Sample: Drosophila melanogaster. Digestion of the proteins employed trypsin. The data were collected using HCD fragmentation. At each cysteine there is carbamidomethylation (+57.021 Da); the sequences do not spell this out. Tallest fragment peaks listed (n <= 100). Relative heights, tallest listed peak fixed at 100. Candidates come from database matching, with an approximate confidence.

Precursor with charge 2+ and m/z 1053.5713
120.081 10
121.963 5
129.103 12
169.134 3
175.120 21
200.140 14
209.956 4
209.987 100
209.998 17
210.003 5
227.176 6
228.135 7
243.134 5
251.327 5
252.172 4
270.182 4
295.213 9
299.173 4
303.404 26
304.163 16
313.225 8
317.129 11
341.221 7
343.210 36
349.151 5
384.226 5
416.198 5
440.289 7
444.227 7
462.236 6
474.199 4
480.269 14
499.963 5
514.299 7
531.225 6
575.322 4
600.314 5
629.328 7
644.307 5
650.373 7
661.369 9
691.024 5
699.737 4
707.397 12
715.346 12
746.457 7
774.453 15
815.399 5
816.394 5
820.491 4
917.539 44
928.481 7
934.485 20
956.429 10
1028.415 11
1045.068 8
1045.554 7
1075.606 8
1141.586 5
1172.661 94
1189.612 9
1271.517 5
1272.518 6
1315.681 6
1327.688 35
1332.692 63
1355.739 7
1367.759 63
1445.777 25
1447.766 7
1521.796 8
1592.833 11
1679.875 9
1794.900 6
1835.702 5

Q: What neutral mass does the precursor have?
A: Evaluating 2 × (m/z − 1.00728) gives 2105.128 Da.

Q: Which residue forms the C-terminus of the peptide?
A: R = arginine.

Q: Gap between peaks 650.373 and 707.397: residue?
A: The difference is 57.024, which corresponds to glycine (G), residue mass 57.021.

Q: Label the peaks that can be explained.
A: y1 +R (175.120); y3 +PA (343.210); y4 +H (480.269); y6 +GL (650.373); y7 +G (707.397); y8 +I (820.491); y9 +P (917.539); y11 +GT (1075.606); y12 +P (1172.661); y13 +C (1332.692); y14 +I (1445.777); y15 +F (1592.833); y16 +S (1679.875); b2 +AK (200.140); b3 +L (313.225); b5 +NS (514.299); b6 +F (661.369); b7 +I (774.453); b8 +C (934.485); b11 +PGT (1189.612); b3-18 (295.213); a7 (746.457); precursor-17^2 (1045.068); int. LN (228.135); int. IGGL (341.221); int. NSF (349.151); int. LNSF (462.236); immonium F (120.081)

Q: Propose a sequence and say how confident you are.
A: AKLNSFICPGTPIGGLHPAR
Assignment confidence: near certain, 99%

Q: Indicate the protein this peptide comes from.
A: NADH dehydrogenase [ubiquinone] 1 alpha subcomplex subunit 9, mitochondrial (CG6020-RA, A0A024E3A5), residues 327 to 346 (shared; other genes: 2).

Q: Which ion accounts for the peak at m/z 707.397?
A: m/z 707.397 is assigned as y7, that is, the last 7 residues (GGLHPAR), charge 1+.

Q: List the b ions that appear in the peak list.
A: b2, b3, b5, b6, b7, b8 and b11.